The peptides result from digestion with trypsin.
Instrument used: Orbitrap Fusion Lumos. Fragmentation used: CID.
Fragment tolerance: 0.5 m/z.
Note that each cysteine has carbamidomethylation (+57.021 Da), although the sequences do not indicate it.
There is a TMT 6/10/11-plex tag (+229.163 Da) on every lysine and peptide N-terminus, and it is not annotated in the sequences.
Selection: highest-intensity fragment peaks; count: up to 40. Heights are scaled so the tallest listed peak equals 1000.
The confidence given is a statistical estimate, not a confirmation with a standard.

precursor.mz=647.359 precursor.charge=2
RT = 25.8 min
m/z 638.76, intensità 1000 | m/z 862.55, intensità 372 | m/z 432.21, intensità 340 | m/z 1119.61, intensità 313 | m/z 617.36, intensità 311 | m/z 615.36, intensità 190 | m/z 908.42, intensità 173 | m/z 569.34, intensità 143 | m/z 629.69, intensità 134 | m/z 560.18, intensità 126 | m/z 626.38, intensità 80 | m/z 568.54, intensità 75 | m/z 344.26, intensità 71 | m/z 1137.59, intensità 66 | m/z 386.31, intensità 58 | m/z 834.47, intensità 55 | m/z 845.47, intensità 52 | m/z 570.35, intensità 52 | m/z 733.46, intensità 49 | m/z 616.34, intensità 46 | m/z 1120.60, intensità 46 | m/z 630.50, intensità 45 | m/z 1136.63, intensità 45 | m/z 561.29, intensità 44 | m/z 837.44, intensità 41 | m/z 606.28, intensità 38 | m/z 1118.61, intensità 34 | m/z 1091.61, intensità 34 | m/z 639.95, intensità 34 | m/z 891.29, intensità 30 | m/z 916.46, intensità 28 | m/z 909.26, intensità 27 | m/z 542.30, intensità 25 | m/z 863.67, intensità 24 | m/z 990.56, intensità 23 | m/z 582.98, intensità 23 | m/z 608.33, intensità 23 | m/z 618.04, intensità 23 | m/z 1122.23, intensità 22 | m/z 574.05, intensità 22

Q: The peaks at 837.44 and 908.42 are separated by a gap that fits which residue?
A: The match is alanine (A): gap 70.98, residue mass 71.04.

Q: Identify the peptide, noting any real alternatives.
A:
  RALYEAGER (confidence 99%)

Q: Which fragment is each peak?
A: y4 = 432.21 | y7 +LYE = 837.44 | y8 +A = 908.42 | b1 +R = 386.31 | b4 +ALY = 733.46 | b5 +E = 862.55 | b7 +AG = 990.56 | b8 +E = 1119.61 | b8^2+ = 560.18 | y3-NH3 = 344.26 | b5-NH3 = 845.47 | b6-NH3 = 916.46 | a5 = 834.47 | a8 = 1091.61 | precursor-H2O^2+ = 638.76 | b5 M+1 = 863.67 | y8 M+1 = 909.26 | b8 M+1 = 1120.60

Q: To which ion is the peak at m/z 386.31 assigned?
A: m/z 386.31 represents b1, namely the first residue (R), charge 1+.

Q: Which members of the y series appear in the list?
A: y4, y7 and y8.

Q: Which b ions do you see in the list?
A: b1, b4, b5, b7 and b8.

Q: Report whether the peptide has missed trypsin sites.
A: The peptide has 1, after R1.